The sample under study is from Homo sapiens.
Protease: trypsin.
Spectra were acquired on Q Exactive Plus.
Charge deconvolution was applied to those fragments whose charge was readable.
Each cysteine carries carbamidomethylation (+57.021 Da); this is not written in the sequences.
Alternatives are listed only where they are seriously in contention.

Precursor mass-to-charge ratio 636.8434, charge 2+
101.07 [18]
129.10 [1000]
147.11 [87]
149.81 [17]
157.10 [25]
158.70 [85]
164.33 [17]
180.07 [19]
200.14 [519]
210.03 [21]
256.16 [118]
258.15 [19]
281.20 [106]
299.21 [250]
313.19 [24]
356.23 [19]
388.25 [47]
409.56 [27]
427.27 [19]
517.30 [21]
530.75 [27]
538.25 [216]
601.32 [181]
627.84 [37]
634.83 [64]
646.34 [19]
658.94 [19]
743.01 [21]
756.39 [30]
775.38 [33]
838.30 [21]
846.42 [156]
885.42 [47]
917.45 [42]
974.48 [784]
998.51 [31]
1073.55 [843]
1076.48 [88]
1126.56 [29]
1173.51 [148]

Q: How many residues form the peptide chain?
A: 12 residues in total.

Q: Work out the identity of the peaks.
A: 147.11 y1 +K, 388.25 y3 +LQ, 517.30 y4 +E, 646.34 y5 +E, 775.38 y6 +E, 846.42 y7 +A, 917.45 y8 +A, 974.48 y9 +G, 1073.55 y10 +V, 601.32 y11++ +K, 200.14 b2 +AK, 299.21 b3 +V, 356.23 b4 +G, 427.27 b5 +A, 756.39 b8 +AEE, 885.42 b9 +E, 998.51 b10 +L, 1126.56 b11 +Q, 129.10 y1-H2O, 258.15 y2-NH3, 281.20 b3-H2O, 627.84 p-H2O++, 157.10 int. VG, 101.07 imm(Q)

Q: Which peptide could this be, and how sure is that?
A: AKVGAAEEELQK (0.99)

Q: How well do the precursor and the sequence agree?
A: With a calculated m/z of 636.8433, the error comes to +0.1 ppm.